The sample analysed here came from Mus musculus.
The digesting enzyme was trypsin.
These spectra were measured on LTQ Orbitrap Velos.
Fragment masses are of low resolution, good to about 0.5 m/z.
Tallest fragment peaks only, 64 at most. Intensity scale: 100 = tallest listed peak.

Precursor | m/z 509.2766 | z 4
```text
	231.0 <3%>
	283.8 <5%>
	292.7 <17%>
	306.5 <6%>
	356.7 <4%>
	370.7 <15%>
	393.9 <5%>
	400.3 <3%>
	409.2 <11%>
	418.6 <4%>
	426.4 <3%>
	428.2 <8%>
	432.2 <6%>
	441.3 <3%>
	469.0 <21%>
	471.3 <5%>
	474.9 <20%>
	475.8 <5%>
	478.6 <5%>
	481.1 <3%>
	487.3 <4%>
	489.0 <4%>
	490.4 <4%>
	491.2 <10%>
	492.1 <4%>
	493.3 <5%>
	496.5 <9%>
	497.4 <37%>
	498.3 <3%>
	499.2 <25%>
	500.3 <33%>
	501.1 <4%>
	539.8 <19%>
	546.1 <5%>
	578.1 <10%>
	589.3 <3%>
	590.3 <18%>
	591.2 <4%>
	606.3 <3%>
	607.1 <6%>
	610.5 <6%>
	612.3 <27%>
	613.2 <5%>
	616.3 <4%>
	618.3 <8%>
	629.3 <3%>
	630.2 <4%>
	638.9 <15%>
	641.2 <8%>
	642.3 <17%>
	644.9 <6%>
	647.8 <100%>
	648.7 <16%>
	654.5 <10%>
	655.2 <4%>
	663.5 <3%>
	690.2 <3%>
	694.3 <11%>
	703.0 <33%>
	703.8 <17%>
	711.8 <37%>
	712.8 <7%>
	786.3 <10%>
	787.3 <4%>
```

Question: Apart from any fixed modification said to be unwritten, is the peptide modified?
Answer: Yes: oxidation on M11.

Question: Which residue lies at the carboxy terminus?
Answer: Lysine (K)

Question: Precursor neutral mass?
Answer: Taking the proton mass 1.00728 off the m/z and then multiplying by 4 gives 2033.077 Da.

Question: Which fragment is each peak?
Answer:
370.7: b7++
428.2: b4+
499.2: b5+
539.8: y9++
590.3: y10++
612.3: b6+
613.2: b6+ isotope
647.8: y11++
703.0: y12-H2O++
711.8: y12++

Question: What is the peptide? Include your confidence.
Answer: AKLDALQDTGM(ox)NHHLLLK
Reliability: confident, 98%
Could also be: none close

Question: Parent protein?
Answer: Nucleobindin-2 (Nucb2, P81117), residues 120 to 137.

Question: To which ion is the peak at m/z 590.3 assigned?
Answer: The signal at m/z 590.3 is annotated y10++: the last 10 residues (TGMNHHLLLK), charge 2+.

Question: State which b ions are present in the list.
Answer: b4, b5, b6 and b7.

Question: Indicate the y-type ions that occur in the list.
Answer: y9, y10, y11 and y12.